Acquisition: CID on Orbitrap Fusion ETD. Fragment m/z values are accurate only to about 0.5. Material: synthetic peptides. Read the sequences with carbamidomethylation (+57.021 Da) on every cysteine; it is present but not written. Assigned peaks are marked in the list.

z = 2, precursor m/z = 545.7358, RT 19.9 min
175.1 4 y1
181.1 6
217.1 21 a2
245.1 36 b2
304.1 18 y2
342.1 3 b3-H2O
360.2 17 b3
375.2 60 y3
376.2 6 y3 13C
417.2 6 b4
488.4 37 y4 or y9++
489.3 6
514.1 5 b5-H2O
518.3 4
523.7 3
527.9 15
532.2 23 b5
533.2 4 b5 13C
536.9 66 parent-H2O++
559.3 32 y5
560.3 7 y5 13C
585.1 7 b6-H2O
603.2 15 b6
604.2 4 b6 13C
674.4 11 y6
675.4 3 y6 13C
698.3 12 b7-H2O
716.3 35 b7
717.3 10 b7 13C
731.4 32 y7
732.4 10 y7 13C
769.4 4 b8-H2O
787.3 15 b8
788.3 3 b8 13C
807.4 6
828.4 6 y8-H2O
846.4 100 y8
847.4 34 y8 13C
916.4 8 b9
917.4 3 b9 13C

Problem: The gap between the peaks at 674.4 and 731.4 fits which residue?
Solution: A residue mass of 57.0, that of glycine (G), matches the observed gap of 57.0.

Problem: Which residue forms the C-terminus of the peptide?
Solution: Arginine (R)

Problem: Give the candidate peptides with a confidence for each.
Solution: DEDGDALAER (99%)

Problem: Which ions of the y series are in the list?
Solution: y1, y2, y3, y5, y6, y7 and y8.

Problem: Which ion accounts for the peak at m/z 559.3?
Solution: m/z 559.3 represents y5, namely the last 5 residues (ALAER), charge 1+.